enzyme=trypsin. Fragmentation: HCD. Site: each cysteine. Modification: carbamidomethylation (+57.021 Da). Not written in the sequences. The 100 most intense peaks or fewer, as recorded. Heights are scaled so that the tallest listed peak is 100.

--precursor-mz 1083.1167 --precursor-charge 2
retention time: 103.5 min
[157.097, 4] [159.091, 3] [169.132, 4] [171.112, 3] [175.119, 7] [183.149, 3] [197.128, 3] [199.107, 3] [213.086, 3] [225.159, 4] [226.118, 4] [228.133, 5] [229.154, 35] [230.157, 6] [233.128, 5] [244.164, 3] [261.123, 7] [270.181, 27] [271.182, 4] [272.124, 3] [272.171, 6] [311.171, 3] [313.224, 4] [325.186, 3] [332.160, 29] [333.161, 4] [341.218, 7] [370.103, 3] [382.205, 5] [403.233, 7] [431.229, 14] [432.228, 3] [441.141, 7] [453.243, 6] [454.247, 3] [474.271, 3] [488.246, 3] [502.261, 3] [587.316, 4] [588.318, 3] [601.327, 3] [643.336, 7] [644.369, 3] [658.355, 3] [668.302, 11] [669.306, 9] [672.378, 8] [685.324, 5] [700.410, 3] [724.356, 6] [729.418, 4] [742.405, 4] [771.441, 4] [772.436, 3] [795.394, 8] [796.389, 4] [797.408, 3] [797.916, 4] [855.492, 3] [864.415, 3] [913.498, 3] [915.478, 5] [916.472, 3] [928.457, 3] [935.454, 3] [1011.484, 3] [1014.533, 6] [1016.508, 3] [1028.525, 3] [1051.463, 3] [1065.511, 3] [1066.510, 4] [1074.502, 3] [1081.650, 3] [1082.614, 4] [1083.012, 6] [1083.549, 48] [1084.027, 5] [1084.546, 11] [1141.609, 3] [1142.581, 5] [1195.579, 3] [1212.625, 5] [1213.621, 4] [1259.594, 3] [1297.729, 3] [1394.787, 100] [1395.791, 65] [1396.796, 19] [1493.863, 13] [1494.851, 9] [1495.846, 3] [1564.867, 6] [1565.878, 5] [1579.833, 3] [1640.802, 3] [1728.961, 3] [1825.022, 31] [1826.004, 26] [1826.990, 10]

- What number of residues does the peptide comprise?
  20 residues.

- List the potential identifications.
  1) GVLAPYAVPSELLLVEEIPR (prob. 99%)

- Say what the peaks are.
  b2 157.097, internal VP-CO 169.132, internal AV 171.112, y1 175.119, internal VP 197.128, internal PY-CO 233.128, internal PY 261.123, b3 270.181, b3 13C 271.182, y2 272.171, a4 313.224, internal APY 332.160, internal APY 13C 333.161, b4 341.218, internal PYAV 431.229, internal PYAV 13C 432.228, b6 601.327, y5 643.336, b7 672.378, y6 742.405, b8 771.441, y7 855.492, y11 1297.729, y12 1394.787, y12 13C 1395.791, y12 13C2 1396.796, y13 1493.863, y14 1564.867, y14 13C 1565.878, y16 1825.022

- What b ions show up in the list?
  b2, b3, b4, b6, b7 and b8.

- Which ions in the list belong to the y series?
  y1, y2, y5, y6, y7, y11, y12, y13, y14 and y16.